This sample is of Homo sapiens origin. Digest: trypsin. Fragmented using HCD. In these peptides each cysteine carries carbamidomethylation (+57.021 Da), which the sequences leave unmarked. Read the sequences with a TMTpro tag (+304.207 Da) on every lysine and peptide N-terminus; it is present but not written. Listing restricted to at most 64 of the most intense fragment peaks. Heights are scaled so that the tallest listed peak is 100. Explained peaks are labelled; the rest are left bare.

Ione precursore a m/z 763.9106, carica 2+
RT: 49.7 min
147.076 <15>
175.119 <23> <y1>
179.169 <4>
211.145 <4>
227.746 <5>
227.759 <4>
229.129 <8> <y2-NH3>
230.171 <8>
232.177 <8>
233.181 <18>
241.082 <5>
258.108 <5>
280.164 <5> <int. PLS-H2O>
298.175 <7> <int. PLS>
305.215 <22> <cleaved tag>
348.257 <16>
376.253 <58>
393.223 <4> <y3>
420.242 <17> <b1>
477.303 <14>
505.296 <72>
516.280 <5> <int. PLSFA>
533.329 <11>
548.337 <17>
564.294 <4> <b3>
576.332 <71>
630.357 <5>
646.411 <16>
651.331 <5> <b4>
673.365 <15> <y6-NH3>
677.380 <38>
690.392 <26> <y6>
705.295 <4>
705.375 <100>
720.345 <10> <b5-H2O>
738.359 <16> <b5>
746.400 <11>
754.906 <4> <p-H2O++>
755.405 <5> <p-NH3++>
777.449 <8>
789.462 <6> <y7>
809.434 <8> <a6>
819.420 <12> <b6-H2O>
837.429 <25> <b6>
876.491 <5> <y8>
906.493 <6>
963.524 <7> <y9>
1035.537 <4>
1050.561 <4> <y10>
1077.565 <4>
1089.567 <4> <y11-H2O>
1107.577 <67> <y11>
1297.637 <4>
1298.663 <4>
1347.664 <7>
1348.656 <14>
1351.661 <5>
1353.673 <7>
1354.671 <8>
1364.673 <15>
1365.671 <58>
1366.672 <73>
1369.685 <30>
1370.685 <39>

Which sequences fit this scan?
#1 DGSSSVPLSFAR - very strong

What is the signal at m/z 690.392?
The signal at m/z 690.392 corresponds to y6, namely the last 6 residues (PLSFAR), charge 1+.